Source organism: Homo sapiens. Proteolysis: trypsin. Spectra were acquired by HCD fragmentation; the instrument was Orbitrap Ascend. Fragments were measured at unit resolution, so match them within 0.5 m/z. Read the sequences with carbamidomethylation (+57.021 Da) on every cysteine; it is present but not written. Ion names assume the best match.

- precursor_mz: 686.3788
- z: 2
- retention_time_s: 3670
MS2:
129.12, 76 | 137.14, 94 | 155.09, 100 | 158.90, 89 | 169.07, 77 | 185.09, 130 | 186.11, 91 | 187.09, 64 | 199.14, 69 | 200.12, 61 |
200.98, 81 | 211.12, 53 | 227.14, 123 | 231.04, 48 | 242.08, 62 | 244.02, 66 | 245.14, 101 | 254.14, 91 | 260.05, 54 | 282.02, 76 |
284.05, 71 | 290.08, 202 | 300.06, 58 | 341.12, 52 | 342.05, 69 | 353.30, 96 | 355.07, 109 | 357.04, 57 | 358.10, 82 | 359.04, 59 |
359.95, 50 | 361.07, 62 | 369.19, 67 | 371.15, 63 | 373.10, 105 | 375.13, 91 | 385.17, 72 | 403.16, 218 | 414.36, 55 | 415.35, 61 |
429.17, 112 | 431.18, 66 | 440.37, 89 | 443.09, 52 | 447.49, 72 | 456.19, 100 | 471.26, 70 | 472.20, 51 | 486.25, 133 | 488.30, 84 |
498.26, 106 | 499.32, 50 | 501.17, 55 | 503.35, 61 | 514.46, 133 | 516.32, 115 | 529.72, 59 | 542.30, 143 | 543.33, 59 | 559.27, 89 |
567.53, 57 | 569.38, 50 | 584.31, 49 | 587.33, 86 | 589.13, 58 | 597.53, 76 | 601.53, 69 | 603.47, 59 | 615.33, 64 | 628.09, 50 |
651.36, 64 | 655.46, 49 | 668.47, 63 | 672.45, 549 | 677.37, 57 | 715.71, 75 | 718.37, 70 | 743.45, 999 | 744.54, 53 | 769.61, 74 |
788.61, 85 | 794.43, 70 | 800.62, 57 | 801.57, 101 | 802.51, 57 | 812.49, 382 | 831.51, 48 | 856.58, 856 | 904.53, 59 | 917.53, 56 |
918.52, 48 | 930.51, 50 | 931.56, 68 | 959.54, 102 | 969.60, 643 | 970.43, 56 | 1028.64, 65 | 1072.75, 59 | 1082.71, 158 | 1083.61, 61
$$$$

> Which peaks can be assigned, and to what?
185.09,y1 +R[Label:13C(6)15N(4)]
373.10,y3 +TS
486.25,y4 +I
615.33,y5 +E
672.45,y6 +G
743.45,y7 +A
856.58,y8 +L
969.60,y9 +L
1082.71,y10 +I
158.90,b2 +TG
290.08,b3 +M
403.16,b4 +I
516.32,b5 +L
254.14,y2-H2O
385.17,b4-H2O
498.26,b5-H2O
375.13,a4
488.30,a5
744.54,y7 13C
970.43,y9 13C
1083.61,y10 13C

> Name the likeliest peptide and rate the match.
TGMILLAGEITSR[Label:13C(6)15N(4)]
Assignment confidence: 99%